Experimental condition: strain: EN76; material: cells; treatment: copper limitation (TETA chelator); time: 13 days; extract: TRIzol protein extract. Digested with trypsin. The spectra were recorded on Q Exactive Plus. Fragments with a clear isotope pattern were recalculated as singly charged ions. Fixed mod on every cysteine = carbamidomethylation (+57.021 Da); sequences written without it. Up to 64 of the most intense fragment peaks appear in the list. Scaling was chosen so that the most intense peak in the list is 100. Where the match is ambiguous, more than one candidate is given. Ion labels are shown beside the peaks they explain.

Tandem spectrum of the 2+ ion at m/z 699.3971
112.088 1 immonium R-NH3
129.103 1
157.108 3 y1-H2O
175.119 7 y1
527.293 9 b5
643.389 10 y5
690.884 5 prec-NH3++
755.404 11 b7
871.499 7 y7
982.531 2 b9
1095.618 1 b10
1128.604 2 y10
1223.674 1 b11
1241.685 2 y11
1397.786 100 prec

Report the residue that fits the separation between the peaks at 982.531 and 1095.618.
That is a gap of 113.087, so it matches leucine or isoleucine (L/I) (residue mass 113.084).

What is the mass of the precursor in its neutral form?
It is 1396.780 Da, since (m/z − 1.00728) × 2 gives that value.

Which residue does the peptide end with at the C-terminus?
R (arginine).

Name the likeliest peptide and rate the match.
{"RLAADIDVQLQR": 0.99}

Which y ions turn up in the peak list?
y1, y5, y7, y10 and y11.

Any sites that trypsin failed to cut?
After R1; 1 in total.

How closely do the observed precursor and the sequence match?
The computed m/z is 699.3966; the error is therefore +0.7 ppm.

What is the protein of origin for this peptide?
LemA family protein (NVIE_017520, A0A060HLB9), residues 43 to 54.